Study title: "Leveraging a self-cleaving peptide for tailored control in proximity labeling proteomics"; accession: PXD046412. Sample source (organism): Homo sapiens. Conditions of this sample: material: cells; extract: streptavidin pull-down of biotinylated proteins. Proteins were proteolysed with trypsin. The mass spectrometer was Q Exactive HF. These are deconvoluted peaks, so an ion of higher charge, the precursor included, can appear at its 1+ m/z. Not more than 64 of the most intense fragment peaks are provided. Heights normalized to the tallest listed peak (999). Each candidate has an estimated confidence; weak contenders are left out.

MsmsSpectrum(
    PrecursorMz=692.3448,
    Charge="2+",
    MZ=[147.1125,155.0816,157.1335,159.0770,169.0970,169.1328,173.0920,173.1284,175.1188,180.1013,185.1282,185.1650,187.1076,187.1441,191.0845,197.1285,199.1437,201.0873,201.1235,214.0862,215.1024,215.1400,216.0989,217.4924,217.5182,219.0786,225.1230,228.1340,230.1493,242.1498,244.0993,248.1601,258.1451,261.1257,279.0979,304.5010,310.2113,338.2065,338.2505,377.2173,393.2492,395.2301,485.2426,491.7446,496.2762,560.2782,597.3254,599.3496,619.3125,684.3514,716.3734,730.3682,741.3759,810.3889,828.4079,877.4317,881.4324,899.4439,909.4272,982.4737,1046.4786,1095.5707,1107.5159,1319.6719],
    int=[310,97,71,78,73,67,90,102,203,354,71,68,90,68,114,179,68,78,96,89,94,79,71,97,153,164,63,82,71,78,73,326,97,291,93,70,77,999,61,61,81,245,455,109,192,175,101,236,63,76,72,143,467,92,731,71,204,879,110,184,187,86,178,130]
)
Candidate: (-17.03)-QILM(+15.99)ASGSTTFTK
Reliability: 99%
Modifications: cyclisation to pyroglutamate on the N-terminus and oxidation on M4
Calculated monoisotopic mass: 1382.6752 Da
Backbone bonds with an ion: 11 of 12
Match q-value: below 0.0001
Observed mass: 1382.675 Da
Stretches of unproven order: Q1-I2
Peak assignments:
* 147.11 = y1
* 159.08 = internal AS
* 191.08 = internal M(+15.99)A-CO
* 197.13 = a2
* 216.10 = internal ASG
* 219.08 = internal M(+15.99)A
* 225.12 = b2
* 230.15 = y2-H2O
* 248.16 = y2
* 261.13 = internal LM(+15.99)
* 310.21 = a3
* 338.21 = b3
* 377.22 = y3-H2O
* 395.23 = y3
* 485.24 = b4
* 496.28 = y4
* 597.33 = y5
* 684.35 = y6
* 741.38 = y7
* 828.41 = y8
* 881.43 = y9-H2O
* 899.44 = y9
* 1046.48 = y10
* 1095.57 = y11-CH4SO